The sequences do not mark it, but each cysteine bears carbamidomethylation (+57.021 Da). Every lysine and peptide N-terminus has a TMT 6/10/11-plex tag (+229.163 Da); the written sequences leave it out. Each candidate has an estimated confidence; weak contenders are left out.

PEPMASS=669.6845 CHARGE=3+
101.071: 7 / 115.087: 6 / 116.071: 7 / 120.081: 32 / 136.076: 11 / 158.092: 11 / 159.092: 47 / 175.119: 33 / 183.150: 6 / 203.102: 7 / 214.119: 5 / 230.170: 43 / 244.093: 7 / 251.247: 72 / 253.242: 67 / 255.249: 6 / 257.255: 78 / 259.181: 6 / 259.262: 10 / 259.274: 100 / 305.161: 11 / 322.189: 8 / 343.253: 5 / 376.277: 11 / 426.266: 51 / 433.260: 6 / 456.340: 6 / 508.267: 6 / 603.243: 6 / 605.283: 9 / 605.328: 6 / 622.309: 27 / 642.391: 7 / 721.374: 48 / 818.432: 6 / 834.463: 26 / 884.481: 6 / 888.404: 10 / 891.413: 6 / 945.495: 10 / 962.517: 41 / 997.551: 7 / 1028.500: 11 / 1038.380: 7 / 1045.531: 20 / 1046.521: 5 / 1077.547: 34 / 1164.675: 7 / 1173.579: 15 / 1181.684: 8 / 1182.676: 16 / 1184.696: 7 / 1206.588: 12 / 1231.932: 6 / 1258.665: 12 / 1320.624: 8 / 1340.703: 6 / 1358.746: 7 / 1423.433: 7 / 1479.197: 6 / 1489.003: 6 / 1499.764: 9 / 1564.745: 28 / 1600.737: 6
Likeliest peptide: GRPFNEDQIVNWFR, 0.99
Modified residues: only the fixed ones
Elemental formula: C89[13C]4H136N25[15N]O24
Calculated mass: 2006.0325 Da
Precursor mass error: -0.4 ppm
Bonds covered: 11 of 13
Protein: non-specific serine/threonine protein kinase (MGAL_10B009719, A0A8B6DTD9)
Residues: 104-117
Protein's organism: Mytilus galloprovincialis
Order taken from the database: G1-R2, P3-F4
Marked peaks:
101.071: 7 immonium Q / 115.087: 6 unassigned / 116.071: 7 unassigned / 120.081: 32 immonium F / 136.076: 11 unassigned / 158.092: 11 y(1)-NH3 / 159.092: 47 immonium W / 175.119: 33 y(1) / 183.150: 6 unassigned / 203.102: 7 unassigned / 214.119: 5 int. VN / 230.170: 43 intact tag / 244.093: 7 int. NE / 251.247: 72 unassigned / 253.242: 67 unassigned / 255.249: 6 unassigned / 257.255: 78 unassigned / 259.181: 6 unassigned / 259.262: 10 unassigned / 259.274: 100 unassigned / 305.161: 11 y(2)-NH3 / 322.189: 8 y(2) / 343.253: 5 unassigned / 376.277: 11 unassigned / 426.266: 51 b(2)-NH3 / 433.260: 6 unassigned / 456.340: 6 unassigned / 508.267: 6 y(3) / 603.243: 6 int. PFNED / 605.283: 9 y(4)-NH3 / 605.328: 6 unassigned / 622.309: 27 y(4) / 642.391: 7 unassigned / 721.374: 48 y(5) / 818.432: 6 unassigned / 834.463: 26 y(6) / 884.481: 6 unassigned / 888.404: 10 unassigned / 891.413: 6 unassigned / 945.495: 10 y(7)-NH3 / 962.517: 41 y(7) / 997.551: 7 unassigned / 1028.500: 11 b(7)-NH3 / 1038.380: 7 unassigned / 1045.531: 20 b(7) / 1046.521: 5 unassigned / 1077.547: 34 y(8) / 1164.675: 7 unassigned / 1173.579: 15 b(8) / 1181.684: 8 unassigned / 1182.676: 16 unassigned / 1184.696: 7 unassigned / 1206.588: 12 y(9) / 1231.932: 6 unassigned / 1258.665: 12 unassigned / 1320.624: 8 y(10) / 1340.703: 6 unassigned / 1358.746: 7 unassigned / 1423.433: 7 unassigned / 1479.197: 6 unassigned / 1489.003: 6 unassigned / 1499.764: 9 b(11) / 1564.745: 28 y(12) / 1600.737: 6 unassigned

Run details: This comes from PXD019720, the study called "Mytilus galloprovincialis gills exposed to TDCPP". The sample material stems from Mytilus galloprovincialis. Sample conditions: run type: fraction series; material: gills; mixed conditions: control, solvent control (acetone) and TDCPP 10 µg/L at 7 and 28 days; extract: high pH reversed-phase peptide fraction; fraction: fraction 7. Proteolytic enzyme: trypsin. The measurements were made on LTQ Orbitrap Elite.